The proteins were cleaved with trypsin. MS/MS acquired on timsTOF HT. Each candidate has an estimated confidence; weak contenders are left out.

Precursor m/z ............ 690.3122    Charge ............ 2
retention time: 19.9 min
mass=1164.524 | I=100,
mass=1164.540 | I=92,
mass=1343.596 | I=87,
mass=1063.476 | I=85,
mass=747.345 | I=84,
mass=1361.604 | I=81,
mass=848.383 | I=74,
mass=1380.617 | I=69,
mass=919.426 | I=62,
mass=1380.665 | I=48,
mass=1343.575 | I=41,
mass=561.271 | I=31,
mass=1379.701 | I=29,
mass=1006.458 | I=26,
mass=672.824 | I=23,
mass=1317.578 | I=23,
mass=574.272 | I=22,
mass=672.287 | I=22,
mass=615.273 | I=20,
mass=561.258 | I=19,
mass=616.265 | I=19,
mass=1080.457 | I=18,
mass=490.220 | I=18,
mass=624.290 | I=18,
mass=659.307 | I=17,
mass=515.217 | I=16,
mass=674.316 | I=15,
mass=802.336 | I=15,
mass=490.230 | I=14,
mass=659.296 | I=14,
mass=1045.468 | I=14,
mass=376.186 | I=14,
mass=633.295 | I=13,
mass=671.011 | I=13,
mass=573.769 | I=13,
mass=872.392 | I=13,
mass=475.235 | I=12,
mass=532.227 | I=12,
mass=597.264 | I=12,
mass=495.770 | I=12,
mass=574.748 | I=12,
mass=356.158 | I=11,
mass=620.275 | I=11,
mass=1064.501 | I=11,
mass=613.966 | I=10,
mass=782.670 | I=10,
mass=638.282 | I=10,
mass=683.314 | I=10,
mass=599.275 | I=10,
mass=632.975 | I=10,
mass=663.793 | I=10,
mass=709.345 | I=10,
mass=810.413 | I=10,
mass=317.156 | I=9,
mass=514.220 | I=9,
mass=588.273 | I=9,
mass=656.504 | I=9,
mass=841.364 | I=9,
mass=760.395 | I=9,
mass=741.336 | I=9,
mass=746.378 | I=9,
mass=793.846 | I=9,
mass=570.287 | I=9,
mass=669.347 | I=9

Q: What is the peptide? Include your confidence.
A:
- NTTGSATWANDNK, 99%

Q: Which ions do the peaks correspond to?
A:
y11: 1164.52
y10: 1063.48
y6: 747.35
y7: 848.38
y8: 919.43
y9: 1006.46
b7-H2O: 615.27
y5: 561.26
b7-NH3: 616.27
y12-H2O²⁺: 624.29
b6-NH3: 515.22
b8-NH3: 802.34
y4: 490.23
y10-H2O: 1045.47
y3: 376.19
b7: 633.30
y11-H2O²⁺: 573.77
b9-H2O: 872.39
b6: 532.23
b4-H2O: 356.16
b6-H2O: 514.22

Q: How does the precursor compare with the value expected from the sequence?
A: Calculated m/z 690.3129 implies an error of -1.1 ppm.

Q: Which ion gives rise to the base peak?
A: m/z 1164.524 is labelled y11, which refers to the last 11 residues (TGSATWANDNK), charge 1+.

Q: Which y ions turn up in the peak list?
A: y3, y4, y5, y6, y7, y8, y9, y10 and y11.

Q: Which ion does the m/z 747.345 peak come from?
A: The peak at m/z 747.345 comes from y6, that is, the last 6 residues (WANDNK), charge 1+.